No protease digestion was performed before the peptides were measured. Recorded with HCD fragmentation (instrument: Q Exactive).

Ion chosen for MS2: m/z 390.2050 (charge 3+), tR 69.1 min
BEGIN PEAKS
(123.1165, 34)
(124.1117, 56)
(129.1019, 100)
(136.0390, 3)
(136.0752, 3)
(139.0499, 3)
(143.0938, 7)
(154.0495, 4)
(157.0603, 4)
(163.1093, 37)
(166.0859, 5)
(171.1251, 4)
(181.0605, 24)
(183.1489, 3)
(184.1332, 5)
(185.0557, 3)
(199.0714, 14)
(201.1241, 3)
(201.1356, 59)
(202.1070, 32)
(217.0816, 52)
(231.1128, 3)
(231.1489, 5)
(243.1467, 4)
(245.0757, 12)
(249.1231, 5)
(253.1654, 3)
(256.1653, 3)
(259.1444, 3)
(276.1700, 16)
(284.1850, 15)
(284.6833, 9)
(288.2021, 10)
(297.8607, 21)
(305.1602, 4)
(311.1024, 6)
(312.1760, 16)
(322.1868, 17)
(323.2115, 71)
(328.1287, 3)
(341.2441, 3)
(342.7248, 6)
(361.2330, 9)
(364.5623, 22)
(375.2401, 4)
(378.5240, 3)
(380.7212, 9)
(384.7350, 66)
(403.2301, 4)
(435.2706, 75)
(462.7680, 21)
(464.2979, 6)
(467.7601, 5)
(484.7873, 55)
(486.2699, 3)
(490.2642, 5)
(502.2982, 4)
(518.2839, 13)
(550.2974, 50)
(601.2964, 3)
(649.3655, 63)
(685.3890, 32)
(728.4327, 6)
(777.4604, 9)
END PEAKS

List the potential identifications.
#1 DEFKVDIRF, probability 99%

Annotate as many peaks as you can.
y1 (166.09), a2 (217.08), b2 (245.08), y2-NH3 (305.16), y2 (322.19), int. FKV (375.24), y6-NH3++ (380.72), y3 (435.27), y7++ (462.77), int. FKVD (490.26), y8-H2O++ (518.28), y4 (550.30), b5-H2O (601.30), y5 (649.37), y6 (777.46)

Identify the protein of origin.
Vigilin (HDLBP, Q00341), residues 1155 to 1163.